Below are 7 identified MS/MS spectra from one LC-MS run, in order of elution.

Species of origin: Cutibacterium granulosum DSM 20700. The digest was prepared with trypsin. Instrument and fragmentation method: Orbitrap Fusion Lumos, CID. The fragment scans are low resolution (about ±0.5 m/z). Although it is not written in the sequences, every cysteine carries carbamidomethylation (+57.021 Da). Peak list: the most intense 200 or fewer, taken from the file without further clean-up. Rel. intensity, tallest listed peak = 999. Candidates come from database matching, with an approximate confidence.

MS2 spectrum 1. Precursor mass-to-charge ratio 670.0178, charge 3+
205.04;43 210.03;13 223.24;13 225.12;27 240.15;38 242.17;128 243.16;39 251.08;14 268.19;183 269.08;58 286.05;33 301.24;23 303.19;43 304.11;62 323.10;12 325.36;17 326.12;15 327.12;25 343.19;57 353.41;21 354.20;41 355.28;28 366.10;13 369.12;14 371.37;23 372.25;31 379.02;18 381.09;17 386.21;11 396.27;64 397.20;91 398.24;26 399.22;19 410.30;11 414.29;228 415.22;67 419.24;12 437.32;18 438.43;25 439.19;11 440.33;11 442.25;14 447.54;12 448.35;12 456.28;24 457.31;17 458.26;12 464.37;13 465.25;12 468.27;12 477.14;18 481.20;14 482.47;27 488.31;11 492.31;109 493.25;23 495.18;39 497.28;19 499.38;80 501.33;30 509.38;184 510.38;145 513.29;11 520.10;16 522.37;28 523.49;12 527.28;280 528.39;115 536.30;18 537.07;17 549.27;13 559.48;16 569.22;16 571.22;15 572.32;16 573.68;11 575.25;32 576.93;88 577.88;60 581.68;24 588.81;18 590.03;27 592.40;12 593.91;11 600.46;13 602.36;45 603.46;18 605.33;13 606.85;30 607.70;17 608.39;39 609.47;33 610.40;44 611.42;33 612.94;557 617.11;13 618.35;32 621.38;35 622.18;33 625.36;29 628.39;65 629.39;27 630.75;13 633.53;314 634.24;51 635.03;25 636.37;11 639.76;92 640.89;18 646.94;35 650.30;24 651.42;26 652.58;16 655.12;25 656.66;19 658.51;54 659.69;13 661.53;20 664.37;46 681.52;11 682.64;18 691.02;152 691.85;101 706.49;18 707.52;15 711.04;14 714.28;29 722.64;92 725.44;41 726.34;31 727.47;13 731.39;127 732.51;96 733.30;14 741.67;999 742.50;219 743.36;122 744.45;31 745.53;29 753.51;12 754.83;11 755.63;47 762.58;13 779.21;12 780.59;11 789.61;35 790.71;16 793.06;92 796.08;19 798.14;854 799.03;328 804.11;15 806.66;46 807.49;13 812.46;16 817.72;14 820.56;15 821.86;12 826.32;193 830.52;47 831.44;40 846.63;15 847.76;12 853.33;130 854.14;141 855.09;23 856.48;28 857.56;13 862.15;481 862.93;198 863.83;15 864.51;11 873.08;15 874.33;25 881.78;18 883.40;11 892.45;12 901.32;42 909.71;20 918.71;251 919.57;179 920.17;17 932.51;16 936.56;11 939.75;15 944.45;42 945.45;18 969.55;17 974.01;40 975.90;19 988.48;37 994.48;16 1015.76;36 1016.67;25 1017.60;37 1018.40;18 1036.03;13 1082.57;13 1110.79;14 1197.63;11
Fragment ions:
268.19 b3-H2O
286.05 b3
301.24 y3
372.25 y4
396.27 b4-H2O
397.20 b4-NH3
398.24 b4-NH3 13C
414.29 b4
415.22 b4 13C
499.38 y10-H2O++ or a5
501.33 y5
509.38 b5-H2O
527.28 b5
528.39 b5 13C
576.93 y11++
602.36 y6
603.46 y6 13C
610.40 b6-H2O
612.94 y17+++
628.39 b6
629.39 b6 13C
633.53 y12++
639.76 b12++
691.02 y13++
731.39 y7
741.67 y14++
798.14 y15++
830.52 y8
856.48 b8
857.56 b8 13C
862.15 y16++
918.71 y17++
944.45 y9
945.45 y9 13C
Suggested sequence: ATLQITDLHANVETEAGPK
Confidence: firm

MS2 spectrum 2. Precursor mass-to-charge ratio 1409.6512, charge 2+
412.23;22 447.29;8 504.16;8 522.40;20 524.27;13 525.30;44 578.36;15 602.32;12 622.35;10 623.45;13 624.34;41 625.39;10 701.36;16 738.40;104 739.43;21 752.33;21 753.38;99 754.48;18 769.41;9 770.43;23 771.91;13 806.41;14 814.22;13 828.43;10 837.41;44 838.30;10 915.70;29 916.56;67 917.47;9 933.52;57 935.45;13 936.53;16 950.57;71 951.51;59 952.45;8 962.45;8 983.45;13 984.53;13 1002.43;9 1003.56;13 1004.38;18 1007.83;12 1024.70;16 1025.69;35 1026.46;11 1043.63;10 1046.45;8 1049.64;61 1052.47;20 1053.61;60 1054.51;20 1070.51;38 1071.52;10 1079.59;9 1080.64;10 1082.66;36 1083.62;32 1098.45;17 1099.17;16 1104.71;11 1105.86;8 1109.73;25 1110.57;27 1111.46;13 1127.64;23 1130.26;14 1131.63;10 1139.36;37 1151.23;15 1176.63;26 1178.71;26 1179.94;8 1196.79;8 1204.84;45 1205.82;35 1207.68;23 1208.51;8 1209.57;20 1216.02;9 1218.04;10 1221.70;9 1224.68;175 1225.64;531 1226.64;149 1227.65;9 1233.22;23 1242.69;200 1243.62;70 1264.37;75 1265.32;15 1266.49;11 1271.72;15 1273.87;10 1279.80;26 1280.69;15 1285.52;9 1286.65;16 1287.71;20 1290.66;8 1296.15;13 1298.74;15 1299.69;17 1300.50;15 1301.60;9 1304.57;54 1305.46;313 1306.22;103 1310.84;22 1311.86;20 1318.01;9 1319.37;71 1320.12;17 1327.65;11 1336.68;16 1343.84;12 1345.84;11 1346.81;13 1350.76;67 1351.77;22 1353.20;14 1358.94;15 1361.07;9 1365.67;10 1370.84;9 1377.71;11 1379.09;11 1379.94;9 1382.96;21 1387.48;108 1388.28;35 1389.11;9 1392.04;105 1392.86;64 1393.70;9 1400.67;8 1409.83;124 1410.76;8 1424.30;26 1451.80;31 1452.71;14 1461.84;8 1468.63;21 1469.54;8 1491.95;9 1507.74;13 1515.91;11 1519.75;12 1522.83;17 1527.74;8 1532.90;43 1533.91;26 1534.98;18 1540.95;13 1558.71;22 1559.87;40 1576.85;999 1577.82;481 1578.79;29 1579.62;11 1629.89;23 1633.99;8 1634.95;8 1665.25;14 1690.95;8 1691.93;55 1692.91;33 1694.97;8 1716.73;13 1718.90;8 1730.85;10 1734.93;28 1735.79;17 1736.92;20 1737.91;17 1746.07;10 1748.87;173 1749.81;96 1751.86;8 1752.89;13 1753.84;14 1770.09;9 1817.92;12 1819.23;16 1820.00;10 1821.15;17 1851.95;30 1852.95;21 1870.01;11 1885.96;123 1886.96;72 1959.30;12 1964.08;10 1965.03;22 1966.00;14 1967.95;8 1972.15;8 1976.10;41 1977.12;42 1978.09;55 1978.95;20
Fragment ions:
412.23 b3-NH3
525.30 b4-NH3
624.34 b5-NH3
625.39 b5-NH3 13C
738.40 y7
739.43 y7 13C
753.38 b6-NH3
754.48 b6-NH3 13C
770.43 b6
837.41 y8
838.30 y8 13C
916.56 b7-NH3
917.47 b7-NH3 13C
950.57 y9
1049.64 y10
1053.61 b8-NH3
1054.51 b8-NH3 13C
1070.51 b8
1071.52 b8 13C
1109.73 b9-H2O
1110.57 b9-NH3
1111.46 b9-NH3 13C
1127.64 b9
1178.71 y11
1224.68 b10-H2O
1225.64 b10-NH3
1226.64 b10-NH3 13C
1242.69 b10
1243.62 b10 13C
1264.37 y23++
1279.80 y12
1280.69 y12 13C
1350.76 y13
1351.77 y13 13C
1451.80 b12-NH3
1452.71 b12-NH3 13C
1468.63 b12
1469.54 b12 13C
1559.87 y15-NH3
1576.85 y15
1577.82 y15 13C
1691.93 y16
1692.91 y16 13C
1748.87 y17
1749.81 y17 13C
1851.95 b16-NH3
1852.95 b16-NH3 13C
1885.96 y18
1886.96 y18 13C
1965.03 b17-NH3
1966.00 b17-NH3 13C
Suggested sequence: QYHLVEYHGDPEATEVLVCMGSGAR
Confidence: firm

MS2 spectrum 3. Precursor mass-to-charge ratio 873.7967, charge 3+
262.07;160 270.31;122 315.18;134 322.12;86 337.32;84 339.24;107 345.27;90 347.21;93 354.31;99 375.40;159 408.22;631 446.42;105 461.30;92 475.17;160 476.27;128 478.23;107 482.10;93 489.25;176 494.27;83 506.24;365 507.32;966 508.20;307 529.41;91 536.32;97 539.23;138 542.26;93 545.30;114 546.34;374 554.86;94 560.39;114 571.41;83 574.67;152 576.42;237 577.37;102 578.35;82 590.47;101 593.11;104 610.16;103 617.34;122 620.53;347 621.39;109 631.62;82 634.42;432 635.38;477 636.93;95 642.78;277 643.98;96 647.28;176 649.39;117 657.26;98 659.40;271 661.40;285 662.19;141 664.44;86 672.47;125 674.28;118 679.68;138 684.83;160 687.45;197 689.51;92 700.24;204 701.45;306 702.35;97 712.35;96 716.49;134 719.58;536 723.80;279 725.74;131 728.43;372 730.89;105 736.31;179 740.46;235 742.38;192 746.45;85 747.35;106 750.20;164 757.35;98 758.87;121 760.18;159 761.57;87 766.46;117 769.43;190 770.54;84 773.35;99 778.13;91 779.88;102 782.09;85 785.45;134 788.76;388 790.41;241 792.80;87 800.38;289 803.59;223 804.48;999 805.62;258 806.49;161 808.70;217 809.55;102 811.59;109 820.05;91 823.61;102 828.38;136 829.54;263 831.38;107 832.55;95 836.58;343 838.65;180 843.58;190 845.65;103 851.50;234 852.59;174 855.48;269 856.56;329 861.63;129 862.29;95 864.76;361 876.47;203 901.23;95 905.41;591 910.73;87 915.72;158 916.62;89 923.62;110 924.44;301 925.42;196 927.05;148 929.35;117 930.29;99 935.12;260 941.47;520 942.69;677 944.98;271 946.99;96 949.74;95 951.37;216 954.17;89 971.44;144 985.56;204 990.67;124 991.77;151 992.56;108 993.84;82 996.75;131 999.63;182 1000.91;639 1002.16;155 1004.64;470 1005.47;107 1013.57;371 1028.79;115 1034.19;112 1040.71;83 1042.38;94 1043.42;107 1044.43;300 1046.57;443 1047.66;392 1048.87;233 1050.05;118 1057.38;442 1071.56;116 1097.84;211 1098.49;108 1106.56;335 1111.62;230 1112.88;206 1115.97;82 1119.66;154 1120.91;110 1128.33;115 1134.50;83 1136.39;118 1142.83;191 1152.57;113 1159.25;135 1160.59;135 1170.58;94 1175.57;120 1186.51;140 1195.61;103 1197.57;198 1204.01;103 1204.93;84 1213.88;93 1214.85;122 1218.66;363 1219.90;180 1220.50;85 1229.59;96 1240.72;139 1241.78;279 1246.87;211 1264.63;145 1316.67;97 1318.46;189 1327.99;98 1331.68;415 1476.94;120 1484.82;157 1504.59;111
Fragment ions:
408.22 y3
507.32 y4
508.20 y4 13C
620.53 y5
621.39 y5 13C
661.40 b6
701.45 b13++
719.58 y6
790.41 y7
808.70 b15++
905.41 y8
915.72 b17++
1000.91 b19++
1004.64 y9
1005.47 y9 13C
1057.38 b20++
1106.56 b21++
1160.59 b11
1218.66 y11
1331.68 y12
Suggested sequence: TIHPLVTDDPAQIDVVDAVLVCTK
Confidence: firm

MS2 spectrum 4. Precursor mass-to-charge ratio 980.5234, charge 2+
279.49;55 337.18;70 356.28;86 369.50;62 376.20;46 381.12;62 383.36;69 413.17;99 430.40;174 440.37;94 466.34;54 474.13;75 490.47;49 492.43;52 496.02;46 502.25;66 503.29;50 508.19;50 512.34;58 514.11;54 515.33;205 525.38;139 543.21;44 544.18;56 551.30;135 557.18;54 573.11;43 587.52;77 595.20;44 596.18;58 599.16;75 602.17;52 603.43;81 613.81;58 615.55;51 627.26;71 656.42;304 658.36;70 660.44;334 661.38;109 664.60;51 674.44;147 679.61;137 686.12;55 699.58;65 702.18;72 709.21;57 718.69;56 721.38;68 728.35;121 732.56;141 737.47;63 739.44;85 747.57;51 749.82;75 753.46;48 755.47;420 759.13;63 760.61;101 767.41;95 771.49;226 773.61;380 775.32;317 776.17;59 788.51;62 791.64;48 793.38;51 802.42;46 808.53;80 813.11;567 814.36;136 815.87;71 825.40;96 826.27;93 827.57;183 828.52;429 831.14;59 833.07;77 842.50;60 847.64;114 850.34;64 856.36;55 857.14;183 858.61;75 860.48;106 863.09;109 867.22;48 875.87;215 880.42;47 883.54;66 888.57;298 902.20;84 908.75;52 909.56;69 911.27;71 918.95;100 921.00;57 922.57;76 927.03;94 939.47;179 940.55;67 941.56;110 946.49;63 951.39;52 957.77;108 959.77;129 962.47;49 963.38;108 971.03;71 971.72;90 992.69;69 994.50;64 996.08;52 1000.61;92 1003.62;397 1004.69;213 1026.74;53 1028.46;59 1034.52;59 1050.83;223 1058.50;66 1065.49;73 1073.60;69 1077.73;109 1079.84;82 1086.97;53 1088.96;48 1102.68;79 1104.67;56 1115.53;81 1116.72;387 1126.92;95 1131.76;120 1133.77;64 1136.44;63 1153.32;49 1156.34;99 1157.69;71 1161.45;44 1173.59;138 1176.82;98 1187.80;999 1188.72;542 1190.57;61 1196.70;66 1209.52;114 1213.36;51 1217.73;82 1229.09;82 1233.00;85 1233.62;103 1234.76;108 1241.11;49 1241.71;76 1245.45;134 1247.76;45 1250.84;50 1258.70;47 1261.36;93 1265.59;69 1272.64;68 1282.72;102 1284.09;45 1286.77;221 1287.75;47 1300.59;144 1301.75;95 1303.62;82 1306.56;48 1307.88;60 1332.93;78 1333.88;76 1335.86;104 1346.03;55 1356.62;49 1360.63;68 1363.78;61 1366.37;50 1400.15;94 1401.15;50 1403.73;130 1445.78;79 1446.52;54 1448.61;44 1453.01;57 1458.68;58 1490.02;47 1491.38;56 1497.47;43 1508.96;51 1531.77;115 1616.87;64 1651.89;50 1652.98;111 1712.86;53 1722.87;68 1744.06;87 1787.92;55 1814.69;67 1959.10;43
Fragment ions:
603.43 y5
656.42 b6-H2O
660.44 y6
661.38 y6 13C
674.44 b6
755.47 b7-H2O
773.61 b7
775.32 y7
776.17 y7 13C
813.11 y15++
827.57 b8-NH3
888.57 y8
957.77 b9
971.72 prec-H2O++
1003.62 y9
1004.69 y9 13C
1116.72 y10
1157.69 a11
1187.80 y11
1188.72 y11 13C
1282.72 b12-H2O
1286.77 y12
1287.75 y12 13C
1652.98 b16-H2O
Suggested sequence: TFSPQLVALDIDGTIVDR
Confidence: firm

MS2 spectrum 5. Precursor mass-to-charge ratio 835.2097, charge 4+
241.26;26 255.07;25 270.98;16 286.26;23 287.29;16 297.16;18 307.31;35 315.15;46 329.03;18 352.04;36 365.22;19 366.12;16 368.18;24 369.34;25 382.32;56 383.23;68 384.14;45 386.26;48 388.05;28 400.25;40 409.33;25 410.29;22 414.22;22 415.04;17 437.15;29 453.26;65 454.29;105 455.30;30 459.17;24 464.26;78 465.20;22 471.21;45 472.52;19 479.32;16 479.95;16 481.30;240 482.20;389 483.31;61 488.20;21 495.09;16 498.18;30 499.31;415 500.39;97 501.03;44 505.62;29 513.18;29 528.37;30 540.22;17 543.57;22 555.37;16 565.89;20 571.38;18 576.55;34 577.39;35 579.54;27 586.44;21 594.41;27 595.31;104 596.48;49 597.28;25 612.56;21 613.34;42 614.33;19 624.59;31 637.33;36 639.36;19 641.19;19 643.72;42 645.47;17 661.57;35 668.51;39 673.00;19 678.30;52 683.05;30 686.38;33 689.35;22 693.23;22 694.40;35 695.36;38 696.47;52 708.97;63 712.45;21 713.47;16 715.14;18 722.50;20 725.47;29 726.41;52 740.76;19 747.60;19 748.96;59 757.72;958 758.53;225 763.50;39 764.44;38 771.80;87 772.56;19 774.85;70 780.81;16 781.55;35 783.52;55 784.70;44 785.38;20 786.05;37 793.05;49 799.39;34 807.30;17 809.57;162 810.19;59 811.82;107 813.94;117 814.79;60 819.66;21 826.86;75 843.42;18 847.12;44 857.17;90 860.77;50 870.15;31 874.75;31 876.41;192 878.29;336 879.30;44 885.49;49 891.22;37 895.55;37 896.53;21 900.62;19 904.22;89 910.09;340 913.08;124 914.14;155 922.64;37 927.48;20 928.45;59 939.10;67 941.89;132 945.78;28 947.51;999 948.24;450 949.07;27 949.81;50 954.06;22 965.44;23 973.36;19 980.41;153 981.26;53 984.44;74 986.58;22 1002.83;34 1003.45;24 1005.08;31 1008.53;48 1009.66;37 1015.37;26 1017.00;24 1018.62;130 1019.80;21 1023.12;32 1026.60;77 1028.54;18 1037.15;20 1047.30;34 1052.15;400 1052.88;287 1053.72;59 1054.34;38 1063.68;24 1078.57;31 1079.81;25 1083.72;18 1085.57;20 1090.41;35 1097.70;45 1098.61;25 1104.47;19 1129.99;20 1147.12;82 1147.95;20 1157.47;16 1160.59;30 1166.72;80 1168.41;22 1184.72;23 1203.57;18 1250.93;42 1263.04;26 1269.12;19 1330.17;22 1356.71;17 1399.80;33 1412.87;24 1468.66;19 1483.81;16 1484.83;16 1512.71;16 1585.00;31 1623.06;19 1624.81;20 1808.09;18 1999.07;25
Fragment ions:
286.26 b3
400.25 b4
481.30 b5-H2O or y4-H2O
482.20 b5-NH3 or y4-NH3
499.31 y4 or b5
595.31 b6-NH3
596.48 b6-NH3 13C
757.72 y14++
771.80 y22+++
809.57 y23+++
813.94 y15++
878.29 y16++
904.22 b18-H2O++
913.08 b18++
947.51 y27+++
980.41 y28+++ or y9-H2O
1018.62 y29+++
1026.60 b10
1052.15 y30+++
1097.70 b11
1098.61 b11 13C
1166.72 b12-H2O
1184.72 b12
Suggested sequence: ALTNVITEALASGDKVQLPGLFTAEAVERPAR
Confidence: good

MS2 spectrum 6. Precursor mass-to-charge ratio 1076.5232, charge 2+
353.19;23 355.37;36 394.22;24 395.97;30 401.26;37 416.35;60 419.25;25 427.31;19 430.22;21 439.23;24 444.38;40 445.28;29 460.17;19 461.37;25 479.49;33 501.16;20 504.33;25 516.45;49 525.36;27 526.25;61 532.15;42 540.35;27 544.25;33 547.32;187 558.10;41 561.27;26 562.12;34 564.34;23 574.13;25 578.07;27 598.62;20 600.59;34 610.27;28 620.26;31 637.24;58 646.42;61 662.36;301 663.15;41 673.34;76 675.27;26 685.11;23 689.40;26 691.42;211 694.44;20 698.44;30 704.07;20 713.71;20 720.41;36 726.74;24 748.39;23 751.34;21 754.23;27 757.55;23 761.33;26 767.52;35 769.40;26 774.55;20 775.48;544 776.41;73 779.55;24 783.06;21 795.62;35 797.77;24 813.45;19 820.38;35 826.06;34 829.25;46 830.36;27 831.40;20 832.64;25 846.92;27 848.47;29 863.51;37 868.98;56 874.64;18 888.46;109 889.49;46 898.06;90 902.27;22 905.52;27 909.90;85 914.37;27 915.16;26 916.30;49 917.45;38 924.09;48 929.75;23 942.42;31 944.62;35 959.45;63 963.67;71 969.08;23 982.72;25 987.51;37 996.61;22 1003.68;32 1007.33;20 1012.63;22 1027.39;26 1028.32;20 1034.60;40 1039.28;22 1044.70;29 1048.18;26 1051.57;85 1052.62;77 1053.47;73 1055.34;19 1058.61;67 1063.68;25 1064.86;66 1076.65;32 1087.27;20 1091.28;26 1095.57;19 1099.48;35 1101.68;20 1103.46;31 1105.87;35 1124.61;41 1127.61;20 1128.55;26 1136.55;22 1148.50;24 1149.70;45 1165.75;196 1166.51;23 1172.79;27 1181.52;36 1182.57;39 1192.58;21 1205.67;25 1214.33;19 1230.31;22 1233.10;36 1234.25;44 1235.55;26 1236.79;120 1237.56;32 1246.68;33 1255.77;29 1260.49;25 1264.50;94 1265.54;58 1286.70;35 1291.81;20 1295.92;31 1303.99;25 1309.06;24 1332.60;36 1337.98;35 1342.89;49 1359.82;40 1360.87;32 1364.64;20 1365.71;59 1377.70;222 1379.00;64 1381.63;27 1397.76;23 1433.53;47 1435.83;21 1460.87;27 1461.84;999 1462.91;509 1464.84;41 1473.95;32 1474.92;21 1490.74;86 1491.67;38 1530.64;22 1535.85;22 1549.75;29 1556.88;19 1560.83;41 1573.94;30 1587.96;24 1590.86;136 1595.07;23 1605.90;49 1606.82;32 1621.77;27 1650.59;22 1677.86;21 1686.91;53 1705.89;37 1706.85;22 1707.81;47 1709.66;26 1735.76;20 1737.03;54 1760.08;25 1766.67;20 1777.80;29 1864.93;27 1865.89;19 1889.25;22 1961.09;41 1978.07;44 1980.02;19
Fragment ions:
416.35 y3
419.25 a4
544.25 b5-H2O
547.32 y4
662.36 y5
673.34 b6-H2O
691.42 b6
775.48 y6
776.41 y6 13C
888.46 y7 or a8
909.90 y15++
987.51 b9
1034.60 y8-NH3
1051.57 y8
1165.75 y9
1236.79 y10
1246.68 b11-H2O
1264.50 b11
1265.54 b11 13C
1377.70 b12
1461.84 y12
1462.91 y12 13C
1490.74 b13
1491.67 b13 13C
1590.86 y13
1605.90 b14
1606.82 b14 13C
1705.89 y14
1706.85 y14 13C
1864.93 b16
1865.89 b16 13C
1978.07 b17
Suggested sequence: AFDLDEPQANYILDMQLR
Confidence: firm

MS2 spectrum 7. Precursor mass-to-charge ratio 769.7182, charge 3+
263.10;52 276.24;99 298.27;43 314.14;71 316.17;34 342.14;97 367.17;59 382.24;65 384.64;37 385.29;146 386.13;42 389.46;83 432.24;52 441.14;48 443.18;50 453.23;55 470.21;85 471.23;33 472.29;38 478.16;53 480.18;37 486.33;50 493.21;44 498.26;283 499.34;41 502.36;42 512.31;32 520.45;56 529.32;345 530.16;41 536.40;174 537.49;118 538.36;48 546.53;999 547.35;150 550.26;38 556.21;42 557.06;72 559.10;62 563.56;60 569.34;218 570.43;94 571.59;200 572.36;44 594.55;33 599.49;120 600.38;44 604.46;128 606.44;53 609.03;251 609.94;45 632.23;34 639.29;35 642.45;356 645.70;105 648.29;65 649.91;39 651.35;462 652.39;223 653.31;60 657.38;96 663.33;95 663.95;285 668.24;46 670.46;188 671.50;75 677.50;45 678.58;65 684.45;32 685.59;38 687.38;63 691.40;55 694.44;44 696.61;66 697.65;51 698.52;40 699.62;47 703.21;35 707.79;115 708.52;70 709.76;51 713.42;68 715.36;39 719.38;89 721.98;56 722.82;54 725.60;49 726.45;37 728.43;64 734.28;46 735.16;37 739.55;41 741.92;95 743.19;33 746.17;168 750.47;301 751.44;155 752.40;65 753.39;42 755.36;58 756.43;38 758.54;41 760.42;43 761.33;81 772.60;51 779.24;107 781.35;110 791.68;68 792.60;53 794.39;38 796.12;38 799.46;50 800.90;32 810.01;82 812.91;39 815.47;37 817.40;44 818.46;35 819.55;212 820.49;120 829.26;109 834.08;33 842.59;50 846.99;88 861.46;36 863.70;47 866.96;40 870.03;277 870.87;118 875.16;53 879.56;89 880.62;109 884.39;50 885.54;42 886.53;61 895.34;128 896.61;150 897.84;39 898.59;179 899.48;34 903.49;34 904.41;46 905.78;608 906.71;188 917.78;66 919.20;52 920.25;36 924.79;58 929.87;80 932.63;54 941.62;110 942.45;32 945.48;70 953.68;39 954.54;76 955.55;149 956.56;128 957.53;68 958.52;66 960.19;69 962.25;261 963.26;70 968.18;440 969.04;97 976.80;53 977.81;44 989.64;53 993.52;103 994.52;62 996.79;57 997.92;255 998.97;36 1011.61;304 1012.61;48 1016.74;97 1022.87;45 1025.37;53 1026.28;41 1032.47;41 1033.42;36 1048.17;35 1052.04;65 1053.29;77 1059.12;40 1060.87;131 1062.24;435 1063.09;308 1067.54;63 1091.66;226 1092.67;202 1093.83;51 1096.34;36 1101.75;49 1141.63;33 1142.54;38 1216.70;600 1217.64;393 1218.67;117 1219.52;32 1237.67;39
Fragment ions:
276.24 y2
385.29 b4
386.13 b4 13C
536.40 y4
546.53 y9++ or y13+++
569.34 b6
570.43 b6 13C
609.03 b11++
651.35 y5
657.38 b12++
670.46 b7
671.50 b7 13C
746.17 y12++ or y19+++
750.47 y6
751.44 y6 13C
819.55 y13++
829.26 b15++
870.03 y14++
879.56 y7
905.78 y15++
954.54 b9
962.25 y16++
1016.74 b18++
1062.24 y18++
1091.66 y9
1216.70 b11
1217.64 b11 13C
Suggested sequence: ALEALATFHFDPDEVDFLTR
Confidence: firm